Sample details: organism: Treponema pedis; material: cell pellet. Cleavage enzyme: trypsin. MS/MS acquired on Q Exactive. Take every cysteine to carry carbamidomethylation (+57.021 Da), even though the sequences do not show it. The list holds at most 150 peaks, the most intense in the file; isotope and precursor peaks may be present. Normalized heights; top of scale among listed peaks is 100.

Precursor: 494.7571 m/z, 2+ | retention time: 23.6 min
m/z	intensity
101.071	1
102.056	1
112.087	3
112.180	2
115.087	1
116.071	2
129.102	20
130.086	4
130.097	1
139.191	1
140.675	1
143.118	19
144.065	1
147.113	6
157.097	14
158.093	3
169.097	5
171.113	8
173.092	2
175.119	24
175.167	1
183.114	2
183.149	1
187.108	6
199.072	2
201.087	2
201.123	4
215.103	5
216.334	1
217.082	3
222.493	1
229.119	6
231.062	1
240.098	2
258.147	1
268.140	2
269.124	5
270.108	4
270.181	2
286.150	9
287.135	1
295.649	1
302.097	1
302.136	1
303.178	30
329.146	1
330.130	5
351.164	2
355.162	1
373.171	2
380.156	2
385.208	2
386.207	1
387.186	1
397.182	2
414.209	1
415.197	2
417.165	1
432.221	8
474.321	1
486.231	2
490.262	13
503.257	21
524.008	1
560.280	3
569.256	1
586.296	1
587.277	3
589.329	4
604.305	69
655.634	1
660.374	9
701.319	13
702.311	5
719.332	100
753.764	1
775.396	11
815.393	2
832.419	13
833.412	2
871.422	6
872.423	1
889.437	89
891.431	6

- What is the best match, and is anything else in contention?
  VGIDTAEQR
Assignment confidence: very high
Lower-ranked matches: none found

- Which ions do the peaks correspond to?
  101.071 [Q immonium], 102.056 [E immonium], 112.087 [R-NH3 immonium], 129.102 [a2], 143.118 [int(GI-CO)], 157.097 [b2], 158.093 [y1-NH3], 171.113 [int(GI)], 173.092 [int(TA)], 175.119 [y1], 199.072 [int(DT-H2O)], 201.087 [int(AE)], 201.123 [int(ID-CO)], 217.082 [int(DT)], 229.119 [int(ID)], 270.181 [b3], 286.150 [y2-NH3], 302.136 [int(TAE)], 303.178 [y2], 329.146 [int(AEQ)], 351.164 [y6-H2O++], 385.208 [b4], 387.186 [int(GIDT)], 414.209 [y3-H2O], 415.197 [y3-NH3], 432.221 [y3], 486.231 [y4-NH3], 503.257 [y4], 586.296 [y5-H2O], 587.277 [y5-NH3], 604.305 [y5], 701.319 [y6-H2O], 702.311 [y6-NH3], 719.332 [y6], 815.393 [y7-NH3], 832.419 [y7], 871.422 [y8-H2O], 872.423 [y8-H2O 13C], 889.437 [y8]

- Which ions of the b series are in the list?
  b2, b3 and b4.